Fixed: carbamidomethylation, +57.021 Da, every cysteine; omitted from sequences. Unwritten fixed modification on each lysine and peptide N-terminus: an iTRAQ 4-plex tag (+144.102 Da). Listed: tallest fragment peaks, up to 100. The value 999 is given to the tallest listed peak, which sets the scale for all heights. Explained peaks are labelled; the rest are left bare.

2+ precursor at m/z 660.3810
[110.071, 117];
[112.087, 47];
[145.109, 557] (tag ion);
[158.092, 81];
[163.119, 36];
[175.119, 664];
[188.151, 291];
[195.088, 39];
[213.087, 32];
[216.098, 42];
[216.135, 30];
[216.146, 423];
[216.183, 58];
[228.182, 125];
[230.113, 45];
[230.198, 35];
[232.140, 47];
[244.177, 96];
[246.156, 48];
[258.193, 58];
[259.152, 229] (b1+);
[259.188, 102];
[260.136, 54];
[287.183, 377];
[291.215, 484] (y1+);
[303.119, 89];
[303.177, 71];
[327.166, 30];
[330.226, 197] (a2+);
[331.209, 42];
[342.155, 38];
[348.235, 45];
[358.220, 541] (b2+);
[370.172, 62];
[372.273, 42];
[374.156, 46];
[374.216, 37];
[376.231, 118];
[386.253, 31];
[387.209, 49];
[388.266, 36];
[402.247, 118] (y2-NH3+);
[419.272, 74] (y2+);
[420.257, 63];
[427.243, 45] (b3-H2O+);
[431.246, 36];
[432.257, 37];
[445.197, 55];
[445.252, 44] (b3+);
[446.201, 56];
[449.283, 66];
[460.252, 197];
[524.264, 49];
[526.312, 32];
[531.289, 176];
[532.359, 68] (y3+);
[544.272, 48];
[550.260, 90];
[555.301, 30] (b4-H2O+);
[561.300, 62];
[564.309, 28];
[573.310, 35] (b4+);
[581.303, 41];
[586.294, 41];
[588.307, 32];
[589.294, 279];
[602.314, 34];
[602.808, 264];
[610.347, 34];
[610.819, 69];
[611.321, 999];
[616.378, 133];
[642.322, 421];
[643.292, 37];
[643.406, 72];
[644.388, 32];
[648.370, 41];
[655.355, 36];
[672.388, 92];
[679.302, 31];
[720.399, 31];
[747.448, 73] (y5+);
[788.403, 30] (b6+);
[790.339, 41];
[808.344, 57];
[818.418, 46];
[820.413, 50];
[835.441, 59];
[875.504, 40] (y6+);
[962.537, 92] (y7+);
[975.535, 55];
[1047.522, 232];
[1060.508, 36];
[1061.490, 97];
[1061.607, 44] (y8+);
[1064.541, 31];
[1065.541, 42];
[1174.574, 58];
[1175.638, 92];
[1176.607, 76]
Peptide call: NVSQSQLQK (99%)
Modifications: only the fixed ones; Formula: C50[13C]6H98N16[15N]2O18; Mass error: +2.0 ppm; Bond coverage: 7 of 8; Source protein: Poly(A) RNA polymerase, mitochondrial (Mtpap, Q9D0D3); Organism: Mus musculus; Neutral mass: 1318.747 Da; Residues the ladder does not order: S5-Q6

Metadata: Sample: Mus musculus. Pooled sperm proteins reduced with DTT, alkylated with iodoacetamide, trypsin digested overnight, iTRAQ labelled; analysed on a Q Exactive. Sample conditions: material: sperm; itraq mix: Cmtm4 knockout and wild type. Cleavage enzyme: trypsin. Mass spectrometer: Q Exactive.